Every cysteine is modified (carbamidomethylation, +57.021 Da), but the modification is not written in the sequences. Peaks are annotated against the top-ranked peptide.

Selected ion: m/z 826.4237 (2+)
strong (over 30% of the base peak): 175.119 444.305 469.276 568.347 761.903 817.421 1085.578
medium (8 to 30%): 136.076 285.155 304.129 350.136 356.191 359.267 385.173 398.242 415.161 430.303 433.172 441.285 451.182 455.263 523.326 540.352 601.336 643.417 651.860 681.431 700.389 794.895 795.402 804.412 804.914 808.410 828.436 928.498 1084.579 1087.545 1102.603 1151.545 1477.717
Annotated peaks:
ion	m/z
y1+ +R	175.119
y3+ +LR	444.305
y10+	1102.603
y11++ +V	601.336
y12++ +T	651.860
y14++ +GY	761.903
b3+ +EGY	350.136
b4+ +T	451.182
b14+	1477.717
y7-NH3+	828.436
y10-H2O+	1084.579
y10-NH3+	1085.578
b4-H2O+	433.172
p-H2O++	817.421
immonium Y	136.076
Possible peptides:
#1 EGYTVGTVQASDLRR | probable
PTMs: none | Elemental formula: C69H114N22O25 | Observed mass: 1650.833 Da

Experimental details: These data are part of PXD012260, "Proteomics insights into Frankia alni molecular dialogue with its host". Organism: Frankia alni ACN14a. Conditions of this sample: strain: ACN14a. Digested with trypsin. MS/MS acquired on Q Exactive.